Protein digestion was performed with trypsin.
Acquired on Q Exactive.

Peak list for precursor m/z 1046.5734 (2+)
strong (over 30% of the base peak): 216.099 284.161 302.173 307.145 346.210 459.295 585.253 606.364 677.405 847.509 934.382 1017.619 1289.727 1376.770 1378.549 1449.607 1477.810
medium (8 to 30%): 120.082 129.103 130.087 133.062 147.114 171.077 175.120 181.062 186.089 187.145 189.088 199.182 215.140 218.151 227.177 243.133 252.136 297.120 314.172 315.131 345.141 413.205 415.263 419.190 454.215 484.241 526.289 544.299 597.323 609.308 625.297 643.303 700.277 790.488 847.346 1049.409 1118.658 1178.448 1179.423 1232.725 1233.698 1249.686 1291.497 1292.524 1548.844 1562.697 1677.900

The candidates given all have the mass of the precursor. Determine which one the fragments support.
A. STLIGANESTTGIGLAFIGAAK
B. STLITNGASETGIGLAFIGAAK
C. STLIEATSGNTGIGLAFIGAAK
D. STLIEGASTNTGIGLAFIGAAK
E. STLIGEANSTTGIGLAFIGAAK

Answer: C

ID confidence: 99%
Fragment matches:
mz,ion
284.161,b3-H2O
346.210,y4
847.509,y9
216.099,int NT
302.173,b3
1289.727,y14
1376.770,y15
1477.810,y16
677.405,y7
459.295,y5
606.364,y6
1017.619,y11
1548.844,y17
129.103,y1-H2O
147.114,y1
120.082,immonium F
415.263,b4
1677.900,y18
215.140,int TL
1118.658,y12
199.182,int LI-CO
218.151,y2
243.133,int IE
187.145,int TL-CO
130.087,y1-NH3
227.177,int LI
314.172,int IEA
189.088,b2
526.289,b5-H2O
597.323,b6-H2O
544.299,b5
790.488,y8
171.077,b2-H2O